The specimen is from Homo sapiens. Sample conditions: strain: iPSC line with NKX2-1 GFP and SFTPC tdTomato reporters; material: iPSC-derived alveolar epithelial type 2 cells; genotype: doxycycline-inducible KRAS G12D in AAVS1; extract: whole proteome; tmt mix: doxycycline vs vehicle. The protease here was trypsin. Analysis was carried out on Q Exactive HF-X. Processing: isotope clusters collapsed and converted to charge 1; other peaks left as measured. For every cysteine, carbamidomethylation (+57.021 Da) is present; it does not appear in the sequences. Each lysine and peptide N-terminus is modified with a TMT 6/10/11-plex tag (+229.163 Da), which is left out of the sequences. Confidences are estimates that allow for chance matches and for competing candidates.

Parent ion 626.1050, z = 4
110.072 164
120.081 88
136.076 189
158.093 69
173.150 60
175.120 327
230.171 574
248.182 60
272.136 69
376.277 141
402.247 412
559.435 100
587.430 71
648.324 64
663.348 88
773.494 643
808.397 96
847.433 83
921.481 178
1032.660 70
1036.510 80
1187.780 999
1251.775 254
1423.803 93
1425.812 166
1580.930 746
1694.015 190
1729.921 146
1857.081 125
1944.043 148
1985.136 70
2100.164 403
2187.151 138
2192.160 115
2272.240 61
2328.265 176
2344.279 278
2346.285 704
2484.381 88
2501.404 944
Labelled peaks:
- Imm-F, 120.081
- Imm-Y, 136.076
- y1-NH3, 158.093
- y1, 175.120
- tag ion, 230.171
- y2-NH3, 272.136
- y3, 402.247
- a1, 559.435
- b1, 587.430
- b3, 773.494
- y6, 808.397
- y7, 921.481
- y8, 1036.510
- b8, 1580.930
- b9, 1694.015
- b10, 1857.081
- b11, 1985.136
- b12, 2100.164
- prec, 2501.404
Candidate peptides:
1. KADFSTKDIYQDLNR - 0.99
Calculated mass: 2500.3894 Da | Precursor mass error: +0.6 ppm | Bond coverage: 9 of 14 | Protein match: DNA mismatch repair protein Msh2 (MSH2, P43246) | Neutral mass: 2500.391 Da | Order not fixed by the main ion series: A2-D3, F4-K7, L13-N14